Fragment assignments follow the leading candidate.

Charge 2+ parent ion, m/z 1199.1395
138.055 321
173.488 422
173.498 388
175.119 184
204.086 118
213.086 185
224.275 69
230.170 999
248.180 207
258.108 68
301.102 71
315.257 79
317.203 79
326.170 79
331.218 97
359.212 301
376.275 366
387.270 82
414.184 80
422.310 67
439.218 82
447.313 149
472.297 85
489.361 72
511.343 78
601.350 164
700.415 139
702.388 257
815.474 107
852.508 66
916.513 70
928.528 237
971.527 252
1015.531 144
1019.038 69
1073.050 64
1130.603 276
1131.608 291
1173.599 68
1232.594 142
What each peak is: tag ion 230.17; a_1 331.22; b_1 359.21; y_1 376.28; y_2 447.31; b_2 472.30; b_4 702.39; b_5 815.47; y_5 852.51; b_6 916.51
Candidate: (+229.16)-EITEITEIEEEYEIAK(+229.16)
Probability correct: 99%
Modifications: a TMT 6/10/11-plex tag on the N-terminus and a TMT 6/10/11-plex tag on K16
Formula: C101[13C]8H175N19[15N]2O38
Share of listed intensity explained: 35%
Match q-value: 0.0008
Order not shown by the fragments: T3-E4, E7-E11, Y12-I14

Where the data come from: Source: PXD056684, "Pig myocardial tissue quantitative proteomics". Sample organism: Sus scrofa domesticus. The sample: strain: Large White; material: myocardial tissue. enzyme=trypsin. The fragmentation method was HCD, and the measurements were made on Orbitrap Fusion.